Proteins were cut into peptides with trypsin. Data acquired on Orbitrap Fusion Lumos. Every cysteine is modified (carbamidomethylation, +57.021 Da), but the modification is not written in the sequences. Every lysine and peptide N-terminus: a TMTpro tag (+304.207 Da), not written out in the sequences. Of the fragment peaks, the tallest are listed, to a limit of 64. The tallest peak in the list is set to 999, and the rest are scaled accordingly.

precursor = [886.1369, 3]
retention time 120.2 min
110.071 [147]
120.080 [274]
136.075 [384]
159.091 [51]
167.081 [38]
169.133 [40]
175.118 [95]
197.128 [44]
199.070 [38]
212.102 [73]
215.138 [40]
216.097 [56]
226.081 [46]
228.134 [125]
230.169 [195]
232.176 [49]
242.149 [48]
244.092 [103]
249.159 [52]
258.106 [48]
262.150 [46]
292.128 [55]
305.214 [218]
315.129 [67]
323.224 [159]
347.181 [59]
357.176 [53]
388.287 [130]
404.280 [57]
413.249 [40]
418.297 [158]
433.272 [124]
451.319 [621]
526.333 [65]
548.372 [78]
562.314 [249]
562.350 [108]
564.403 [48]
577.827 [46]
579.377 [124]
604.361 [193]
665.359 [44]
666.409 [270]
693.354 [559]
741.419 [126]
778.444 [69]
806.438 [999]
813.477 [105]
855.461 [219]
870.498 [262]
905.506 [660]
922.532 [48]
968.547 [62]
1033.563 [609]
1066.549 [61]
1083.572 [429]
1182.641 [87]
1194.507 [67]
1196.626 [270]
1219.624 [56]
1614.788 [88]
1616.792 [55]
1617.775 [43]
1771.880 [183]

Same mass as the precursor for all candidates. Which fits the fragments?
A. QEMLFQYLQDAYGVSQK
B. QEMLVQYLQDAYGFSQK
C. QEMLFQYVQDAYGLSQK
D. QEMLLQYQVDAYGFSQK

QEMLVQYLQDAYGFSQK, labeled B. Looking at matched b and y ions, we get 7 for A, 13 for B, 7 for C and 11 for D.

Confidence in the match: secure
Peak identities:
b4	806.438
b5	905.506
y1	451.319
b6	1033.563
b3	693.354
immonium Y	136.075
immonium F	120.080
b7	1196.626
y3	666.409
y5	870.498
b2	562.314
intact tag	305.214
VQ internal	228.134
y2	579.377
b1	433.272
y2-NH3	562.350
y4	813.477
QD internal	244.092
a4	778.444
QDA internal	315.129
SQ internal	216.097
y8	1219.624
QY internal	292.128
LQD internal	357.176
LQ internal	242.149
a3	665.359